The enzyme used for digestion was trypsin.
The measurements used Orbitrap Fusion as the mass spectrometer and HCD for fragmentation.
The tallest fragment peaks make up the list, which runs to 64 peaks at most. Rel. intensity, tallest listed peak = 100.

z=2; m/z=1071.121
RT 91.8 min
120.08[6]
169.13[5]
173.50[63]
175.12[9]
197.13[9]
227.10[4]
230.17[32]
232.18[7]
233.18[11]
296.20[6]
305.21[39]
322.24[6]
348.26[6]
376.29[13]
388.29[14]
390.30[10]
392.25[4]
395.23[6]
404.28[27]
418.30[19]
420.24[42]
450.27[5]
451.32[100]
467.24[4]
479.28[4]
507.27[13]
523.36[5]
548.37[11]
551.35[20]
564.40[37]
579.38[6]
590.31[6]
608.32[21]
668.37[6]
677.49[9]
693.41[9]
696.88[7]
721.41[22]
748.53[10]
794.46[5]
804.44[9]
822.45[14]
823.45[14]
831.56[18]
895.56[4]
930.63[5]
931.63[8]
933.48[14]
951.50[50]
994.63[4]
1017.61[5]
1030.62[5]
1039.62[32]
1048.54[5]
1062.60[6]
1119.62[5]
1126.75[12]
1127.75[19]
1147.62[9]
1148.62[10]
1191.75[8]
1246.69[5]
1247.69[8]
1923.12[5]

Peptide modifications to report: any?
Yes, specifically a TMTpro tag on the N-terminus, oxidation on M10 and a TMTpro tag on K14.

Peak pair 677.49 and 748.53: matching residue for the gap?
For a gap of 71.04, the match is alanine (A), with residue mass 71.04.

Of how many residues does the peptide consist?
A total of 14 residues.

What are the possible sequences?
{"[TMTpro]-DSTLTEPVVM[Oxidation]ALLK[TMTpro]": "high, 99%"}

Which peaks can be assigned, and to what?
y1 +K[TMTpro] at 451.32; y2 +L at 564.40; y3 +L at 677.49; y4 +A at 748.53; y5 +M[Oxidation] at 895.56; y6 +V at 994.63; b1 +[TMTpro]-D at 420.24; b2 +S at 507.27; b3 +T at 608.32; b4 +L at 721.41; b5 +T at 822.45; b6 +E at 951.50; b7 +P at 1048.54; b8 +V at 1147.62; b9 +V at 1246.69; y5-CH4SO at 831.56; y6-CH4SO at 930.63; y8-CH4SO at 1126.75; b3-H2O at 590.31; b5-H2O at 804.44; b6-H2O at 933.48; a1 at 392.25; a2 at 479.28; a4 at 693.41; a5 at 794.46; a8 at 1119.62; int(PV-CO) at 169.13; int(PV) at 197.13; int(EP) at 227.10; int(PVV) at 296.20; intact tag at 305.21; b5 iso1 at 823.45; b8 iso1 at 1148.62

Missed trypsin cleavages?
No.

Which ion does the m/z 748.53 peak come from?
Peak at m/z 748.53, assigned y4: the last 4 residues (ALLK), charge 1+.

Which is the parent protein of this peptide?
Serine/threonine-protein phosphatase 2A 56 kDa regulatory subunit (Ppp2r5c, A0A8I6A0C3), residues 278 to 291.